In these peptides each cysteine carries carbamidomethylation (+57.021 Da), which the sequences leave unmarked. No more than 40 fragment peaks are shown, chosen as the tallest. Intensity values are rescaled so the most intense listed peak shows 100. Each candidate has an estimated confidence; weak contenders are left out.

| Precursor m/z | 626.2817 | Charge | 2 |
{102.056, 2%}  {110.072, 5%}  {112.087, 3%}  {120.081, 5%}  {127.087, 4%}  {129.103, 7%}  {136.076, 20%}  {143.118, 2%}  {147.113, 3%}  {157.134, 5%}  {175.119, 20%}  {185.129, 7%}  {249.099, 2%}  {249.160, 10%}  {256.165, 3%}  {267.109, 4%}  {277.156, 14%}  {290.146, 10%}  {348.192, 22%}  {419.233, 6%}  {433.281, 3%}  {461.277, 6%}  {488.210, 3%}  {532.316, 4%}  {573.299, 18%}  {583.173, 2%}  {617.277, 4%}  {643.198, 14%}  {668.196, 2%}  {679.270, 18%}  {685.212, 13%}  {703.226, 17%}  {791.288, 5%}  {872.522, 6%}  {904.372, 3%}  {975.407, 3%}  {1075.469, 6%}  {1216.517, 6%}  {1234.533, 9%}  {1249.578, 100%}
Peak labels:
175.119  y1
290.146  y2
791.288  y6
904.372  y7
975.407  y8
488.210  y8²⁺
277.156  b2
348.192  b3
461.277  b4
532.316  b5
703.226  y5-NH3
249.160  a2
433.281  a4
617.277  precursor-H2O²⁺
256.165  int(AIA)
112.087  imm R-NH3
136.076  imm Y
Plausible peptides:
* YLAIANYEDR and an aluminium ion in place of three protons (+23.958 Da), position not fixed by the fragments: 90%

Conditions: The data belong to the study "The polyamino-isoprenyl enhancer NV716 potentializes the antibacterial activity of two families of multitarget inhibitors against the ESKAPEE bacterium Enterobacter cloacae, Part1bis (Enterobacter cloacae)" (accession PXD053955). Taxon: Enterobacter cloacae. Sample conditions: strain: ATCC 23355; material: cell lysate; extract: streptavidin enrichment of click-labelled proteins. Protein digestion was performed with trypsin. Data were collected on Q Exactive Plus. The peak lists were processed by MaxQuant, which moves fragments of known charge to their 1+ m/z.